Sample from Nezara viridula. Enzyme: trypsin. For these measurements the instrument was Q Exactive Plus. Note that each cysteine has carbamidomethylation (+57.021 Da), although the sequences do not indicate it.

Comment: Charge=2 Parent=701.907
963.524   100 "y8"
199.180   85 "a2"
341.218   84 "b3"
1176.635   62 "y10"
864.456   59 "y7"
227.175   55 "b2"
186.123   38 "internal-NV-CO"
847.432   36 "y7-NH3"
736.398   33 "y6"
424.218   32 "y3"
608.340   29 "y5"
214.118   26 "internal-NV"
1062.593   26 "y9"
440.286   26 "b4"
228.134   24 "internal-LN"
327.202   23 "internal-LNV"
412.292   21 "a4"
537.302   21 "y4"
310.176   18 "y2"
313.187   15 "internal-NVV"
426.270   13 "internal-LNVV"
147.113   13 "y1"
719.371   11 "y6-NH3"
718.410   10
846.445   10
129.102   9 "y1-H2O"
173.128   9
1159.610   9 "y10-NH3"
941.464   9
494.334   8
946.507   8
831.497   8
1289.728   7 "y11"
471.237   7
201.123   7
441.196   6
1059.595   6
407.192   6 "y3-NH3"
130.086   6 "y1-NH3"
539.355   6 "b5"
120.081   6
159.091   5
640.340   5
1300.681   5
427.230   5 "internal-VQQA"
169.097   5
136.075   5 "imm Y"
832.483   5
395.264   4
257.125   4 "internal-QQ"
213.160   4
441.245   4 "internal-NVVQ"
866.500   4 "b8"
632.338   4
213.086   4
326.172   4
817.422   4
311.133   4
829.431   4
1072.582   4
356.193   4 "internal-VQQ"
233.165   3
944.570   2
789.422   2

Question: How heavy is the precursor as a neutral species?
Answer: With 1.00728 as the proton mass, (m/z − 1.00728) × 2 = 1401.799 Da.

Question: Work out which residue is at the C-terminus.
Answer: K, that is, lysine.

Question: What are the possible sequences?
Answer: ILNVVQQALNYK
ID confidence: 99%
Alternative assignments: none

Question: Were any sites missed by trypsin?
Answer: Count: 0.

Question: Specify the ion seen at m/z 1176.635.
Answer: It is y10 at m/z 1176.635: the last 10 residues (NVVQQALNYK), charge 1+.